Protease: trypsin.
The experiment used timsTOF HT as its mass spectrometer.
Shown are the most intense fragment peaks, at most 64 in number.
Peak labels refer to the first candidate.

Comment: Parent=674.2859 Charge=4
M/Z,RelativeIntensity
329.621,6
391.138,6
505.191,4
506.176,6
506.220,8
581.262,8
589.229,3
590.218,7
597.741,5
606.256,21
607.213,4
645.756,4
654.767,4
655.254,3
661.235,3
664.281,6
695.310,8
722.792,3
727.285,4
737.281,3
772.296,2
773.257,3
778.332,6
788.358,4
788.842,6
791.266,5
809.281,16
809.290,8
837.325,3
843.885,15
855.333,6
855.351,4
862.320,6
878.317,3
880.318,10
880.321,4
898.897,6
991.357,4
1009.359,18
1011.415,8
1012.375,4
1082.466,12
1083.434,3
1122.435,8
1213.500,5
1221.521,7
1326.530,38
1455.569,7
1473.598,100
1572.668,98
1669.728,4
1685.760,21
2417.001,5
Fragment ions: 581.262 = y4, 695.310 = y5 +N, 855.333 = y6 +C(+57.02), 1011.415 = y8 +GV, 506.220 = y8++, 1082.466 = y9 +A, 606.256 = y10++ +E, 1326.530 = y11 +D, 1473.598 = y12 +F, 1572.668 = y13 +V, 1685.760 = y14 +I, 506.176 = b4, 607.213 = b5 +T, 809.281 = b7 +SD, 880.318 = b8 +A, 1009.359 = b9 +E, 1122.435 = b10 +I, 1221.521 = b11 +V, 597.741 = y10-NH3++, 654.767 = y11-H2O++, 655.254 = y11-NH3++, 1455.569 = y12-H2O, 778.332 = y13-NH3++, 898.897 = y15-H2O++, 2417.001 = y21-H2O, 791.266 = b7-H2O, 862.320 = b8-H2O, 991.357 = b9-H2O
ID: C(+57.02)VMDTSDAEIVFDEAGVC(+57.02)NHC(+57.02)HK, 99%
Chemical formula: C109H168N32O40S4 | Precursor mass error: +6.2 ppm | Matched intensity: 79% | Cleavages seen: 14 of 22 | Neutral mass: 2693.114 Da